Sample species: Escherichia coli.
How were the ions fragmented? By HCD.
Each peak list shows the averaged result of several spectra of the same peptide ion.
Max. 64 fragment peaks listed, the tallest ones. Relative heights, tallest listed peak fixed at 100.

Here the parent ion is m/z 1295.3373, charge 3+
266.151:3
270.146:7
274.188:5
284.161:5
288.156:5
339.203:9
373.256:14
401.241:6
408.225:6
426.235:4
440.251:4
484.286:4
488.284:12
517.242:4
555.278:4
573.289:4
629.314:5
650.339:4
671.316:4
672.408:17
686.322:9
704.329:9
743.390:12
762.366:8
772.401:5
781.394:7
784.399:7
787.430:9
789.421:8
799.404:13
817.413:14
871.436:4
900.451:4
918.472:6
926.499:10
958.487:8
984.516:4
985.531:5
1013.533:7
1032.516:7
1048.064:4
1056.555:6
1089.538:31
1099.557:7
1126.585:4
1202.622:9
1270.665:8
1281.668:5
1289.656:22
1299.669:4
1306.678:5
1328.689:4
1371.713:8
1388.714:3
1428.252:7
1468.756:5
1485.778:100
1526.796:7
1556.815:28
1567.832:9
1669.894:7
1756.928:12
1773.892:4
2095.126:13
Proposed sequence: STVLMDGIPVP(ox)FAPYGQPQLSLAPVSLGNMDAIDVVR, probability 65% / STVLMDGIP(ox)VPFAPYGQPQLSLAPVSLGNMDAIDVVR, probability 20% / STVLMDGIPVPFAP(ox)YGQPQLSLAPVSLGNMDAIDVVR, probability 10%
Protein match: Fe(3+) dicitrate transport protein FecA (fecA, P13036)
Residues: 193-229
Organism: Escherichia coli
Labelled peaks, taking the likeliest candidate: y14 1485.778, y10 1089.538, y15 1556.815, y12 1289.656, y6 672.408, y3 373.256, b8 817.413, y20 2095.126, b8-H2O 799.404, y17 1756.928, y14++ 743.390, y4 488.284, y18-H2O++ 926.499, b7 704.329, y11 1202.622, b7-H2O 686.322, internal-PQL 339.203, y7 787.430, y24++ 1270.665, a8 789.421, y9 1032.516, b10 1013.533, b3-H2O 270.146, y16 1669.894, y8 918.472, b4 401.241, y2 274.188, b3 288.156, y14-NH3 1468.756, a10 985.531, internal-PVS 284.161, y20++ 1048.064, b11 1126.585, internal-PYGQPQ 671.316, internal-PQLS 426.235, internal-PVS-H2O 266.151, y13 1388.714